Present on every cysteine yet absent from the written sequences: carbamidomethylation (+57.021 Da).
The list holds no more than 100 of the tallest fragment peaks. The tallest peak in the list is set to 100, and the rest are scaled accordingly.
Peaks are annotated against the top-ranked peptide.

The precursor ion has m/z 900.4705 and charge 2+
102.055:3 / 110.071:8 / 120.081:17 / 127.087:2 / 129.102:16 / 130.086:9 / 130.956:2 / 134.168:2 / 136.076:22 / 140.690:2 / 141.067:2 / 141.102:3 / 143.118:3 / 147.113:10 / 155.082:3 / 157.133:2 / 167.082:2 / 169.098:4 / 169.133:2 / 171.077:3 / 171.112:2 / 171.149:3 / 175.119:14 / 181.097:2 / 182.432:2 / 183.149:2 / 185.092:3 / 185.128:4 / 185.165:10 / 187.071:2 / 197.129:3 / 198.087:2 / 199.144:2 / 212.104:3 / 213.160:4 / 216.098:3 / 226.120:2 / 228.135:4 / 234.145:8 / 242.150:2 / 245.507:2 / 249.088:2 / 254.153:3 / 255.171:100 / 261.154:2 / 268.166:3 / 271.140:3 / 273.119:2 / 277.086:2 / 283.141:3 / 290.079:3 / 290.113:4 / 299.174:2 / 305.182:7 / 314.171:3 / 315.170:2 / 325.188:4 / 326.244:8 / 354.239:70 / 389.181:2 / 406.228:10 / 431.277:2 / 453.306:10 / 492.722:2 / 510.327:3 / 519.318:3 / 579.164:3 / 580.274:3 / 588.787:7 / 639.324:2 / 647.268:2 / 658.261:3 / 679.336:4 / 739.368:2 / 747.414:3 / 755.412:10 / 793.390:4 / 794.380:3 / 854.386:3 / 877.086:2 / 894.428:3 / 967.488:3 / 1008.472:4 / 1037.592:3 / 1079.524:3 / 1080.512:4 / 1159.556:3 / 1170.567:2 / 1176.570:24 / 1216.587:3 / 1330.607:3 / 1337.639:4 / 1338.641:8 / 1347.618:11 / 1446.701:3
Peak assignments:
  147.113 y1
  234.145 y2
  305.182 y3
  406.228 y4
  519.318 y5
  679.336 y6
  793.390 y7
  894.428 y8
  1008.472 y9
  1079.524 y10
  1176.570 y11
  588.787 y11^2+
  1347.618 y13
  1446.701 y14
  255.171 b2
  354.239 b3
  453.306 b4
  510.327 b5
  129.102 y1-H2O
  130.086 y1-NH3
  1159.556 y11-NH3
  580.274 y11-NH3^2+
  1330.607 y13-NH3
  326.244 a3
  141.102 internal PA-CO
  169.098 internal PA
  171.149 internal VV-CO
  185.165 internal IV-CO
  198.087 internal NT-H2O
  199.144 internal VV
  212.104 internal NP
  213.160 internal IV
  216.098 internal NT
  271.140 internal VGN
  283.141 internal NPA
  658.261 internal PANTNC
Candidate: [Acetyl]-VIVVGNPANTNCLTASK (0.99)
Chemical formula: C76H130N22O26S; Error: +1.0 ppm; Explained intensity: 63%; Bond coverage: 15 of 16; Species: Homo sapiens; Residues whose order the peaks leave open: V1-I2

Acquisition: Species sampled: Homo sapiens. The sample: run type: fraction series; material: post-mortem brain tissue; clinical group: dementia; fraction: ERLIC fraction 07. For digestion, trypsin was used. These are HCD spectra.